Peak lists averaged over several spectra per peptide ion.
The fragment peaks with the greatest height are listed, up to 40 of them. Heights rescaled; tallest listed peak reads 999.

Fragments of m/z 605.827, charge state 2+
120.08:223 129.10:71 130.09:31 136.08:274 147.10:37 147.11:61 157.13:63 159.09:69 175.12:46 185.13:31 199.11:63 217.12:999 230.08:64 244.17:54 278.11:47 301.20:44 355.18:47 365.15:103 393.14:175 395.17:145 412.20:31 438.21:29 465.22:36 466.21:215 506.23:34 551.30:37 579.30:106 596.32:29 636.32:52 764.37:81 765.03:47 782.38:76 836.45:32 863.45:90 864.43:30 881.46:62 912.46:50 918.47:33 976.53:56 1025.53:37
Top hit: QPWAIGEVLPT
Match confidence: 99%
PTMs: none | Molecular formula: C57H87N13O16 | Theoretical neutral mass: 1209.6394 Da | Explained intensity: 60% | Bond coverage: 5 of 10 | Source protein: Cytochrome bd-I ubiquinol oxidase subunit 1 (cydA, P0ABJ9) | Residues: 449-459 | Taxon: Escherichia coli | Order taken from the database: Q1-W3, A4-I5, G6-E7, P10-T11
Annotated peaks:
120.08 223 ?
129.10 71 ?
130.09 31 ?
136.08 274 ?
147.10 37 ?
147.11 61 ?
157.13 63 internal AI-CO
159.09 69 immonium W
175.12 46 ?
185.13 31 internal AI
199.11 63 y_2-H2O
217.12 999 y_2
230.08 64 ?
244.17 54 ?
278.11 47 ?
301.20 44 ?
355.18 47 internal PWA
365.15 103 ?
393.14 175 ?
395.17 145 b_3-NH3
412.20 31 b_3
438.21 29 ?
465.22 36 b_4-H2O
466.21 215 b_4-NH3
506.23 34 ?
551.30 37 ?
579.30 106 b_5-NH3
596.32 29 b_5
636.32 52 b_6-NH3
764.37 81 b_7-H2O
765.03 47 ?
782.38 76 b_7
836.45 32 ?
863.45 90 b_8-H2O
864.43 30 b_8-NH3
881.46 62 b_8
912.46 50 ?
918.47 33 ?
976.53 56 b_9-H2O
1025.53 37 ?

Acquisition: The sample analysed here came from Escherichia coli. Ion dissociation was performed by HCD.